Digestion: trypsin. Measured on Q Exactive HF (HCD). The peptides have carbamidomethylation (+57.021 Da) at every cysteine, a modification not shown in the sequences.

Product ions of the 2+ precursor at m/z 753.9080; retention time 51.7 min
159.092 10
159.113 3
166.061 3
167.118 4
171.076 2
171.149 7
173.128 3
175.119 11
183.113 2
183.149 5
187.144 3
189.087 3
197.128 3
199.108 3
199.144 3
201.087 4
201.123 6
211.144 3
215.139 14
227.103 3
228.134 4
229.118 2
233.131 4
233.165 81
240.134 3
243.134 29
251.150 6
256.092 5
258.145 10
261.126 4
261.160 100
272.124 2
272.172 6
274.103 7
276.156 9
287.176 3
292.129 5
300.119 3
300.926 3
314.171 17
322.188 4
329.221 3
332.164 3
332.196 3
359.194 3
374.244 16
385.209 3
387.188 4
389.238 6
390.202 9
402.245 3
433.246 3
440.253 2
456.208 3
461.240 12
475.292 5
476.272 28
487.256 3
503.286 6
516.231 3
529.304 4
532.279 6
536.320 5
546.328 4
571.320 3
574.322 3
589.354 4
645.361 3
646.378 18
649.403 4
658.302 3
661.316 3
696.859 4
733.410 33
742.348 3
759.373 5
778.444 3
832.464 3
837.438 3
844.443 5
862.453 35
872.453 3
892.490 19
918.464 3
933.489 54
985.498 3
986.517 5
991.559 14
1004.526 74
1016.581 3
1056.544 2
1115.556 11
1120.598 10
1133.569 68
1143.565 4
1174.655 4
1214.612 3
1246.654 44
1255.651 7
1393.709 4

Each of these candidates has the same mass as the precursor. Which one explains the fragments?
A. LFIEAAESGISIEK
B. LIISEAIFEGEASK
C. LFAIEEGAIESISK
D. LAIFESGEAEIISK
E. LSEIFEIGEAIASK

Answer: A
Ion matches (b and y): 18 for A, 2 for B, 6 for C, 5 for D and 2 for E.

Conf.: near certain, 99%
Annotation: y2 +EK at 276.156 | y3 +I at 389.238 | y4 +S at 476.272 | y5 +I at 589.354 | y6 +G at 646.378 | y7 +S at 733.410 | y8 +E at 862.453 | y9 +A at 933.489 | y10 +A at 1004.526 | y11 +E at 1133.569 | y12 +I at 1246.654 | y13 +F at 1393.709 | b2 +LF at 261.160 | b3 +I at 374.244 | b4 +E at 503.286 | b5 +A at 574.322 | b6 +A at 645.361 | b9 +ESG at 918.464 | y2-18 at 258.145 | y8-18 at 844.443 | y10-18 at 986.517 | y11-18 at 1115.556 | a2 at 233.165 | a4 at 475.292 | a5 at 546.328 | internal IS-28 at 173.128 | internal IS-18 at 183.113 | internal EA at 201.087 | internal IS at 201.123 | internal IE-28 at 215.139 | internal IE at 243.134 | internal ESG-18 at 256.092 | internal EAA at 272.124 | internal ESG at 274.103 | internal IEA at 314.171 | internal IEAA at 385.209 | internal ESGI at 387.188 | internal FIE at 390.202 | internal FIEA at 461.240